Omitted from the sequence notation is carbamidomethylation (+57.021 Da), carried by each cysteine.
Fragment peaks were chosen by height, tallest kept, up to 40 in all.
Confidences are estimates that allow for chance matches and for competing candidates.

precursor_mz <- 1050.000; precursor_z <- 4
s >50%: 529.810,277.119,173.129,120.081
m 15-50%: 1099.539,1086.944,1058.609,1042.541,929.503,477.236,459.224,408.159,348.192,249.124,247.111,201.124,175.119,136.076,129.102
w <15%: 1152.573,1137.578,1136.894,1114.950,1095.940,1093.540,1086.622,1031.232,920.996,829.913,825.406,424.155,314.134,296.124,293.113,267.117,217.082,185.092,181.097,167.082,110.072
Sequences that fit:
  SIFEMYEPSELESSHLTDQDNEIRATDLPERFQLR with an M+1 precursor [30%]
  SIFEMYEPSELESSHLTDQ[Deamidated]DNEIRATDLPERFQLR [25%]
  another sequence or form [45%]
The 1 Da shift has two readings: isotope or deamidation.
Peak identities (top candidate):
175.12,y(1)
1058.61,y(8)
529.81,y(8)^2
929.50,y(15)^2
1099.54,y(28)^3
201.12,b(2)
348.19,b(3)
477.24,b(4)
921.00,y(15)-NH3^2
1042.54,y(17)-NH3^2
459.22,b(4)-H2O
173.13,a(2)
167.08,int. PS-H2O
185.09,int. PS
217.08,int. SE
249.12,int. FE-CO
277.12,int. FE
293.11,int. YE
296.12,int. EPS-H2O
314.13,int. EPS
408.16,int. FEM
424.16,int. EMY
110.07,Imm-H
120.08,Imm-F
136.08,Imm-Y

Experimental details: Derived from Homo sapiens. The sample: material: peripheral blood mononuclear cells; treatment: inflammatory stimulation; extract: nuclear proteins; method: Q Exactive LC-MS/MS. Digestion was done with trypsin. Fragmentation by HCD.